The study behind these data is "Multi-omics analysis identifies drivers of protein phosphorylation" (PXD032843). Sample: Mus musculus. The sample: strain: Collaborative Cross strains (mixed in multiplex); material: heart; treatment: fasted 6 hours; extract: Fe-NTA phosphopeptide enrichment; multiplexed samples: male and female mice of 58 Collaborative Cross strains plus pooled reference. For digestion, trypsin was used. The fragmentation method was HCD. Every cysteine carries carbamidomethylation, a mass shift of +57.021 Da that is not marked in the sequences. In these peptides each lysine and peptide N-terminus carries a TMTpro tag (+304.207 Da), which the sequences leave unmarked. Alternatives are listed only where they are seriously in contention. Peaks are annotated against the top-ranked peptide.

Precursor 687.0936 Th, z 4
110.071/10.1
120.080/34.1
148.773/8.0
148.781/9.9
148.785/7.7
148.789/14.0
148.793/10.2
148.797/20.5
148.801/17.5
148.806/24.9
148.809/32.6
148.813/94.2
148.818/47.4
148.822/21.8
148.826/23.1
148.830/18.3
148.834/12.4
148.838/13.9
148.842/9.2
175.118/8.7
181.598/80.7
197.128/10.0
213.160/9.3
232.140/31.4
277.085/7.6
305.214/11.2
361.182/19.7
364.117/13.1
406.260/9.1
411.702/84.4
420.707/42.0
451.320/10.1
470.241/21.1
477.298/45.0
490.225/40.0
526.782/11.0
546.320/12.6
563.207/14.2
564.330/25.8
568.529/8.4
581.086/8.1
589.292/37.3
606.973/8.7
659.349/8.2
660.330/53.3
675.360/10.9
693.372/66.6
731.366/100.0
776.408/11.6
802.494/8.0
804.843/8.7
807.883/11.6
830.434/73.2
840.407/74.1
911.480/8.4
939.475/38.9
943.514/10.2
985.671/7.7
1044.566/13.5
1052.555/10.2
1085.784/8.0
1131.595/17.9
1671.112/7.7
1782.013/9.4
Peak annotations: y1 +R (175.12); y2 +G (232.14); y3 +E (361.18); y4 +E (490.23); y5 +V (589.29); y6 +A (660.33); y7 +A (731.37); y8 +V (830.43); y9 +I (943.51); y10 +T (1044.57); y11 +S (1131.60); b1 +T (406.26); b2 +A (477.30); b3 +S (564.33); b4 +E (693.37); b5 +M(ox) (840.41); b6 +V (939.48); b7 +L (1052.56); b3-H2O (546.32); b4-H2O (675.36); b5-CH4SO (776.41); a6 (911.48); internal-VL (213.16); internal-EM(ox) (277.09); internal-SEM(ox) (364.12); immonium F (120.08); cleaved tag (305.21)
Call: TASEM(ox)VLADDNFSTIVAAVEEGR, probability 99%
Precursor mass error: -1.7 ppm
Intensity explained: 51%
Backbone bonds with an ion: 18 of 22
Residues whose order the peaks leave open: A8-F12